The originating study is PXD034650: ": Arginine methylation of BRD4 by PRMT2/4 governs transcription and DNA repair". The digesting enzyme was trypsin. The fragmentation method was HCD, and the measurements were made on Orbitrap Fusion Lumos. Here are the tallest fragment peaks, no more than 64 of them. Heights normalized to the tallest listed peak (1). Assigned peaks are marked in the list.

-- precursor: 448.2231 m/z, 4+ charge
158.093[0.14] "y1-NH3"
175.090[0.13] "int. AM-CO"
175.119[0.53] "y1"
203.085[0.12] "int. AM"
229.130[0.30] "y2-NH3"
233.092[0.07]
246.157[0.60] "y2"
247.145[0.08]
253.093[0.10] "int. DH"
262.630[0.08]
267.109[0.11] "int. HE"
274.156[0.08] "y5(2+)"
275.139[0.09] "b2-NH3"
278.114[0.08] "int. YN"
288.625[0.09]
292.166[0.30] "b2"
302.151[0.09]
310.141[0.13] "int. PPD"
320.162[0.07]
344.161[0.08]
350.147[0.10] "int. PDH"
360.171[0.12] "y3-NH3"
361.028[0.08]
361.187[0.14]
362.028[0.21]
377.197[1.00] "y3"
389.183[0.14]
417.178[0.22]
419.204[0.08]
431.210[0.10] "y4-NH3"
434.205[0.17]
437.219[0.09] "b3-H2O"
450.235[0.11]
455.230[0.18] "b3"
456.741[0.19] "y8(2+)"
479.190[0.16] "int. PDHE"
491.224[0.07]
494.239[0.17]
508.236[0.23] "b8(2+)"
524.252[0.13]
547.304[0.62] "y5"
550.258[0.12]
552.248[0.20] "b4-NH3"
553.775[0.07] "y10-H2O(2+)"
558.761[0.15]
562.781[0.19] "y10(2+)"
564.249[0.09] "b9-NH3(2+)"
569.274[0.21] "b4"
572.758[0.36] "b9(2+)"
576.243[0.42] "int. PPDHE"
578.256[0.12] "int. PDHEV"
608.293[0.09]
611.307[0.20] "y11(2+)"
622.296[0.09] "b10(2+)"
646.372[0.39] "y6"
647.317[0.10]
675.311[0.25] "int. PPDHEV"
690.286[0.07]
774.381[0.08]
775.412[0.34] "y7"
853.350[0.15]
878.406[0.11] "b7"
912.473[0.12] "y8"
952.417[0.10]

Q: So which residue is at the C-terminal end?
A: R, arginine.

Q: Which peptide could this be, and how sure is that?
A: YKYNPPDHEVVAMAR
Probability: 99%
Other candidates: n/a

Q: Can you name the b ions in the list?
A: b2, b3, b4, b7, b8, b9 and b10.

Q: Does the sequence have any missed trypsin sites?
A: 1, C-terminal to K2.